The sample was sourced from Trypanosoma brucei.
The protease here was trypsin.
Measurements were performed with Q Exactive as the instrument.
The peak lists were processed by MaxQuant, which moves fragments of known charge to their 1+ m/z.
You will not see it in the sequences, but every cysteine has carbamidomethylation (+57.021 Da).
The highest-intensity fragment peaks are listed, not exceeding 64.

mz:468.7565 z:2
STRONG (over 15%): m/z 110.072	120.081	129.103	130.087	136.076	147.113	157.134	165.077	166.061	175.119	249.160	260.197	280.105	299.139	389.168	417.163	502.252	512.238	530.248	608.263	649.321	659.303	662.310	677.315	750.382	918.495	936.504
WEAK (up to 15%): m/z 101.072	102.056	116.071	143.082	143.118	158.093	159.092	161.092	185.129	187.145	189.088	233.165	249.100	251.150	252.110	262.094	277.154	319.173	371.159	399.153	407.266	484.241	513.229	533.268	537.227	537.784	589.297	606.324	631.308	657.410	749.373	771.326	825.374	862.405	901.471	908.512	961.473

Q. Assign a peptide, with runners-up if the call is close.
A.
#1 (+27.99)-HNHLFIK, probability 0.90

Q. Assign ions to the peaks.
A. Imm-H = 110.072, Imm-F = 120.081, y(1)-H2O = 129.103, y(1)-NH3 = 130.087, y(1) = 147.113, b(1) = 166.061, HL internal = 251.150, a(2) = 252.110, y(2) = 260.197, b(2)-H2O = 262.094, b(2) = 280.105, a(3) = 389.168, b(3)-H2O = 399.153, y(3) = 407.266, b(3) = 417.163, a(4) = 502.252, b(4)-H2O = 512.238, b(4) = 530.248, a(5) = 649.321, y(5) = 657.410, b(5)-H2O = 659.303, b(5) = 677.315, p = 936.504

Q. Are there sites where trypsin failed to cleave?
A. No missed sites.

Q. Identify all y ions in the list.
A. y1, y2, y3 and y5.

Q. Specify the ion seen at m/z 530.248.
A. That's b(4) at m/z 530.248, in other words the first 4 residues (HNHL), charge 1+.

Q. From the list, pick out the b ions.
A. b1, b2, b3, b4 and b5.